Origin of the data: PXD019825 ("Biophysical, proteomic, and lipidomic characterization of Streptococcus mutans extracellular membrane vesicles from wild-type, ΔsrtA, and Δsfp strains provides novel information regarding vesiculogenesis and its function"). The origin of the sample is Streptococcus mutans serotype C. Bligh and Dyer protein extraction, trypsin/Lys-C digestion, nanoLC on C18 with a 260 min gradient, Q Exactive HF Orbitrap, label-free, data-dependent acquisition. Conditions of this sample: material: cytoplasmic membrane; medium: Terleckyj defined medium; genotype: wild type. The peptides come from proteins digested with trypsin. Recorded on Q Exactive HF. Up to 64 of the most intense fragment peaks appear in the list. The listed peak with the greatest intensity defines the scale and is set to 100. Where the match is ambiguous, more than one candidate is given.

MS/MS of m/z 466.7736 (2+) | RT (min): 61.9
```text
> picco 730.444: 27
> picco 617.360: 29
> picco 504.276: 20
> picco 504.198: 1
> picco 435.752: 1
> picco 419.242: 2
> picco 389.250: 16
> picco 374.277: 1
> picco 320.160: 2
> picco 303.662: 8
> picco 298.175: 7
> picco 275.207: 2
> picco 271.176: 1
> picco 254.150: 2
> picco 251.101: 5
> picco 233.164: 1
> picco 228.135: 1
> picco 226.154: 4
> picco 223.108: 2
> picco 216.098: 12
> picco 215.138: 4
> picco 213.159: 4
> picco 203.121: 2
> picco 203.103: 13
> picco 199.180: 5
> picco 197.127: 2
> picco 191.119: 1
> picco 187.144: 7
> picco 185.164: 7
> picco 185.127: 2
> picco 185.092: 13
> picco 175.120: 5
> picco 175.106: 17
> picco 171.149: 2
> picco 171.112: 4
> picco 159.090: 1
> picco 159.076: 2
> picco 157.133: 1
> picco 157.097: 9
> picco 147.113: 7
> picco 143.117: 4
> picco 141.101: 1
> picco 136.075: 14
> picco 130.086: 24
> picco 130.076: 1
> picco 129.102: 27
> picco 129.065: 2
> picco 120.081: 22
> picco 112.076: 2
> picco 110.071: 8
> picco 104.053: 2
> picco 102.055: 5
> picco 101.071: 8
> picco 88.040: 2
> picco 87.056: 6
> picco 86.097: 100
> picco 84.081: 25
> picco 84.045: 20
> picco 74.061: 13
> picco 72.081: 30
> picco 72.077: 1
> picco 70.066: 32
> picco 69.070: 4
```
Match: TTLLDTLR, probability 99%
Elemental formula: C40H73N11O14
Precursor error: -1.3 ppm
Matched intensity: 45%
Bond coverage: 5 of 7
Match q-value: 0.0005
Organism: Streptococcus mutans
Order not shown by the fragments: T6-L7
Fragment annotation:
```text
> picco 730.444: 27 [y6]
> picco 617.360: 29 [y5]
> picco 504.276: 20 [y4]
> picco 504.198: 1 [unknown]
> picco 435.752: 1 [unknown]
> picco 419.242: 2 [unknown]
> picco 389.250: 16 [y3]
> picco 374.277: 1 [unknown]
> picco 320.160: 2 [unknown]
> picco 303.662: 8 [unknown]
> picco 298.175: 7 [b3-H2O]
> picco 275.207: 2 [unknown]
> picco 271.176: 1 [y2-NH3]
> picco 254.150: 2 [unknown]
> picco 251.101: 5 [unknown]
> picco 233.164: 1 [unknown]
> picco 228.135: 1 [unknown]
> picco 226.154: 4 [unknown]
> picco 223.108: 2 [unknown]
> picco 216.098: 12 [unknown]
> picco 215.138: 4 [int TL]
> picco 213.159: 4 [unknown]
> picco 203.121: 2 [unknown]
> picco 203.103: 13 [b2]
> picco 199.180: 5 [unknown]
> picco 197.127: 2 [int TL-H2O]
> picco 191.119: 1 [unknown]
> picco 187.144: 7 [int TL-CO]
> picco 185.164: 7 [unknown]
> picco 185.127: 2 [unknown]
> picco 185.092: 13 [b2-H2O]
> picco 175.120: 5 [y1]
> picco 175.106: 17 [a2]
> picco 171.149: 2 [unknown]
> picco 171.112: 4 [unknown]
> picco 159.090: 1 [unknown]
> picco 159.076: 2 [unknown]
> picco 157.133: 1 [unknown]
> picco 157.097: 9 [unknown]
> picco 147.113: 7 [unknown]
> picco 143.117: 4 [unknown]
> picco 141.101: 1 [unknown]
> picco 136.075: 14 [unknown]
> picco 130.086: 24 [unknown]
> picco 130.076: 1 [unknown]
> picco 129.102: 27 [unknown]
> picco 129.065: 2 [unknown]
> picco 120.081: 22 [unknown]
> picco 112.076: 2 [unknown]
> picco 110.071: 8 [unknown]
> picco 104.053: 2 [unknown]
> picco 102.055: 5 [unknown]
> picco 101.071: 8 [unknown]
> picco 88.040: 2 [immonium D]
> picco 87.056: 6 [unknown]
> picco 86.097: 100 [immonium L/I]
> picco 84.081: 25 [unknown]
> picco 84.045: 20 [unknown]
> picco 74.061: 13 [a1]
> picco 72.081: 30 [unknown]
> picco 72.077: 1 [unknown]
> picco 70.066: 32 [unknown]
> picco 69.070: 4 [unknown]
```